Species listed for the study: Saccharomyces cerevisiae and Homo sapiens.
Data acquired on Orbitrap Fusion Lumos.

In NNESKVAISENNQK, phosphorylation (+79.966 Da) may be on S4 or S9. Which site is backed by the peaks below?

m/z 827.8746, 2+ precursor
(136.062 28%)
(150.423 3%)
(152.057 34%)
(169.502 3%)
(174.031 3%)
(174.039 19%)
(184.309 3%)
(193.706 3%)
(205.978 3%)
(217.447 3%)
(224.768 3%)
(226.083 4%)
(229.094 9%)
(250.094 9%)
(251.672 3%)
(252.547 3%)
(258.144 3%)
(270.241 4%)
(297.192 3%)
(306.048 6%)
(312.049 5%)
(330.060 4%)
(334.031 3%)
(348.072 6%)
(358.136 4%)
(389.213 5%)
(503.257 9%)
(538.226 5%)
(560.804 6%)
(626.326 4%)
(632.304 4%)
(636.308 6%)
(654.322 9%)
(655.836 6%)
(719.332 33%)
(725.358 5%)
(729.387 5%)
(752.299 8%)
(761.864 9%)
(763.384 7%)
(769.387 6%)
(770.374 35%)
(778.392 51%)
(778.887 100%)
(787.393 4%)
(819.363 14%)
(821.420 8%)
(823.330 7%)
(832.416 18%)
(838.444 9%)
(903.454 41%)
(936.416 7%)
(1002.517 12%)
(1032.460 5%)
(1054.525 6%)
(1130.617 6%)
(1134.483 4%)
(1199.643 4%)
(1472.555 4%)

Evidence: y6 at 719.332, y7 at 832.416 and y8 at 903.454. Fits S4. Does not fit S9. Assigned site S4: NNES(ph)KVAISENNQK.

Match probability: 99%
Peak annotations: 389.213 (y3), 503.257 (y4), 632.304 (y5), 719.332 (y6), 832.416 (y7), 903.454 (y8), 1002.517 (y9), 1130.617 (y10), 229.094 (b2), 358.136 (b3), 752.299 (b6), 823.330 (b7), 936.416 (b8), 258.144 (y2-NH3), 1199.643 (y11-H3PO4), 654.322 (b6-H3PO4), 725.358 (b7-H3PO4), 838.444 (b8-H3PO4), 1054.525 (b10-H3PO4), 1134.483 (b10-H2O), 778.887 (precursor-H3PO4^2+), 819.363 (precursor-NH3^2+)